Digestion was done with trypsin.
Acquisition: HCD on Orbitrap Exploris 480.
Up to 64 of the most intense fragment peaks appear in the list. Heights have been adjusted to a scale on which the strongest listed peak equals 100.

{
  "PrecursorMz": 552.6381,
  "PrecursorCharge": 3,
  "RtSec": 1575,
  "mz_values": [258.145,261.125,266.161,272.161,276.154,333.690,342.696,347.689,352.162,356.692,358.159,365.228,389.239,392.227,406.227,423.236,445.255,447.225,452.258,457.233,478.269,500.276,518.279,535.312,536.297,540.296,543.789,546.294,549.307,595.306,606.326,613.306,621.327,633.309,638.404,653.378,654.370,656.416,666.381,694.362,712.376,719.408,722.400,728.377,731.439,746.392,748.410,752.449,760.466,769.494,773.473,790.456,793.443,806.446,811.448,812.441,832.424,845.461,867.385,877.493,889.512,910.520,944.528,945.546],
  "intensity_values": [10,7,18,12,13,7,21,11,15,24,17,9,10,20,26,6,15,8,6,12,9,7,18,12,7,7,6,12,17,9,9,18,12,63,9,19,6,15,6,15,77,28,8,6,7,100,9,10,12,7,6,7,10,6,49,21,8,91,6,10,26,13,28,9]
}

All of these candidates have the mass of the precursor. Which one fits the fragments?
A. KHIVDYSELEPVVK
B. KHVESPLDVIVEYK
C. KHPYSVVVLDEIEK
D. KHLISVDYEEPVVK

Answer: C
The counts of b and y ions that match are 1 for A, 2 for B, 15 for C and 2 for D.

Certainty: secure, 99%
Peaks accounted for:
| m/z | ion |
|---|---|
| 258.145 | y2-H2O+ |
| 261.125 | int(PY) |
| 266.161 | b2+ |
| 276.154 | y2+ |
| 347.689 | b6-H2O++ |
| 356.692 | b6++ |
| 358.159 | int(LDE) |
| 389.239 | y3+ |
| 406.227 | b7++ |
| 423.236 | y7++ |
| 447.225 | int(PYSV) |
| 500.276 | y4-H2O+ |
| 518.279 | y4+ |
| 546.294 | int(PYSVV) |
| 613.306 | b5+ |
| 633.309 | y5+ |
| 694.362 | b6-H2O+ |
| 712.376 | b6+ |
| 728.377 | y6-H2O+ |
| 746.392 | y6+ |
| 811.448 | b7+ |
| 845.461 | y7+ |
| 910.520 | b8+ |
| 944.528 | y8+ |